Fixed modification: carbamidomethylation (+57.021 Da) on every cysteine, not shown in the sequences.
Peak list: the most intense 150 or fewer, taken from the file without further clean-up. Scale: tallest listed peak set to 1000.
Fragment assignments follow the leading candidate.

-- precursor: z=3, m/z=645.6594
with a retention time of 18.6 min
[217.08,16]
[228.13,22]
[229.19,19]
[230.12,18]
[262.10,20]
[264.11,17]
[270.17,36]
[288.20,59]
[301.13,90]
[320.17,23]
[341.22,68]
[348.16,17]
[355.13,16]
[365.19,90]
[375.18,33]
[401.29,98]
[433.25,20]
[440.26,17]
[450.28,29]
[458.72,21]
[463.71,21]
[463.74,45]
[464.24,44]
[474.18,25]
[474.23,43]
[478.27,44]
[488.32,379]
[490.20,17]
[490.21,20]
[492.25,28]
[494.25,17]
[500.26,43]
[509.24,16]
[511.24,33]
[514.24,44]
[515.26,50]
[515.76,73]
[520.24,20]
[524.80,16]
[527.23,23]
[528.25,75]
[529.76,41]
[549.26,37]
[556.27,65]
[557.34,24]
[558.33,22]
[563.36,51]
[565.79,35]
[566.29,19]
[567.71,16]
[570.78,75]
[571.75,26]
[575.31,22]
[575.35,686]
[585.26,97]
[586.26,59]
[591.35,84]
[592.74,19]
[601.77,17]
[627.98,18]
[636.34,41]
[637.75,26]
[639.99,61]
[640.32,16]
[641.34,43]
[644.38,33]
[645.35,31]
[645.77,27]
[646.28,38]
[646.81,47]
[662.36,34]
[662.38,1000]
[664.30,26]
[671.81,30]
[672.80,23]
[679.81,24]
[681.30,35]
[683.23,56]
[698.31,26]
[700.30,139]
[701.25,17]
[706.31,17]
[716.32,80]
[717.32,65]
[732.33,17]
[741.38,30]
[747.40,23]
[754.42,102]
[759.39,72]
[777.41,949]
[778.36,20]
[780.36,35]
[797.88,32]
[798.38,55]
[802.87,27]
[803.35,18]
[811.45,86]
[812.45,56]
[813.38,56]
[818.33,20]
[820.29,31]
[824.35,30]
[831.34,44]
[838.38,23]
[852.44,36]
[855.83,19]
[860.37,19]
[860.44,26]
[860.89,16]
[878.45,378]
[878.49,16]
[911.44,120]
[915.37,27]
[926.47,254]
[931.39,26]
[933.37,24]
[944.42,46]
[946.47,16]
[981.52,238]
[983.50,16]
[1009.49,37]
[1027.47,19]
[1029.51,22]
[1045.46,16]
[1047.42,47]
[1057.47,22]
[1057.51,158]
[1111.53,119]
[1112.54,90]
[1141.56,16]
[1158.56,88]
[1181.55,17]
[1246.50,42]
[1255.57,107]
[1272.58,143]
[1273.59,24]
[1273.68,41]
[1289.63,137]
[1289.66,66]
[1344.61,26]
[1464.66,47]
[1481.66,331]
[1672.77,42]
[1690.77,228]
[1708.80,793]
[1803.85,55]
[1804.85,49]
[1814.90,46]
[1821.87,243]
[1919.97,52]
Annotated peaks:
mz,ion
228.13,internal IN
262.10,internal SSS
288.20,y(2)
341.22,b(3)
365.19,internal NLH
375.18,internal SSSL
401.29,y(3)
463.74,b(8)^2+
464.24,b(8)^2+ isotope
478.27,internal INLH
488.32,y(4)
528.25,internal NLHY
557.34,y(5)-H2O
563.36,a(5)
570.78,b(10)-H2O^2+
575.35,y(5)
591.35,b(5)
639.99,prec-NH3^3+
640.32,prec-NH3^3+ isotope
662.38,y(6)
664.30,y(12)-NH3^2+
671.81,b(12)-H2O^2+
672.80,y(12)^2+
732.33,y(13)-H2O^2+
754.42,b(6)
759.39,y(7)-H2O
777.41,y(7)
797.88,y(14)^2+
798.38,y(14)^2+ isotope
811.45,b(7)
812.45,b(7) isotope
860.44,y(8)-H2O
878.45,y(8)
911.44,y(16)^2+
926.47,b(8)
1009.49,y(9)
1029.51,a(9)
1057.51,b(9)
1158.56,b(10)
1181.55,y(11)
1255.57,b(11)-H2O
1344.61,y(12)
1481.66,y(13)
1690.77,y(15)-H2O
1708.80,y(15)
1803.85,y(16)-H2O
1804.85,y(16)-H2O isotope
1821.87,y(16)
Match: LINLHYGDMTDSSSLIR
Certainty: near certain, 99%
Chemical formula: C83H135N23O28S
Calculated monoisotopic mass: 1933.9568 Da
Precursor error: -0.2 ppm
Bond coverage: 15 of 16
Species: Akkermansia muciniphila
Order not shown by the fragments: I16-R17

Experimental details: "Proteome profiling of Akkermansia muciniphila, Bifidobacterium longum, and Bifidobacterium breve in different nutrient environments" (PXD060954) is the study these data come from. Taxon: Akkermansia muciniphila ATCC BAA-835. Experimental condition: strain: ATCC BAA-835; treatment: monoculture; medium: BHI base medium; material: cell pellet; time: 24 h. Digestion was done with trypsin. Instrument used: timsTOF Pro.